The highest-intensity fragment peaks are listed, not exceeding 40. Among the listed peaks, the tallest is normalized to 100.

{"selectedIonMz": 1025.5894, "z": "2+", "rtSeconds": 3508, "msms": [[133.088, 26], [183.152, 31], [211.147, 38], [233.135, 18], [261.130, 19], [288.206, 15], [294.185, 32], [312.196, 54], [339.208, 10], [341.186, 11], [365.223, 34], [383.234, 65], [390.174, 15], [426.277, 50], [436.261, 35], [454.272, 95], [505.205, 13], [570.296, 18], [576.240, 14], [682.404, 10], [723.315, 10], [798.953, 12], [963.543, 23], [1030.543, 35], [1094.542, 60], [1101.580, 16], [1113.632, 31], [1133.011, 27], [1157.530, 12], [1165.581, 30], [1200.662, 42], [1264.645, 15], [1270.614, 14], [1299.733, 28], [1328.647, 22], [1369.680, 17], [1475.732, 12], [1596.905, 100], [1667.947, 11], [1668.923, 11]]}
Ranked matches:
1) PLTAAPSIVSPAQLDELSIK (confidence 0.90)
Calculated mass: 2049.1358 Da
Precursor mass error: +13.9 ppm
Bond coverage: 7 of 19
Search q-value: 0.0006
From protein: Aspartate--tRNA(Asp/Asn) ligase (aspS, A0AAW9K0X2)
Protein positions: 564-583
Taxon: Carnobacterium maltaromaticum
Specificity: one end was not made by the enzyme
Residues the ladder does not order: P1-L2, P6-I8, P11-K20
Fragment matches:
* 183.152 = a2
* 211.147 = b2
* 294.185 = b3-H2O
* 312.196 = b3
* 341.186 = int(TAAP)
* 365.223 = b4-H2O
* 383.234 = b4
* 426.277 = a5
* 436.261 = b5-H2O
* 454.272 = b5
* 798.953 = y15^2
* 1113.632 = y10
* 1200.662 = y11
* 1299.733 = y12
* 1596.905 = y15
* 1667.947 = y16

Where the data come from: Proteins were cut into peptides with trypsin. Fragmentation: HCD; instrument: Q Exactive HF-X.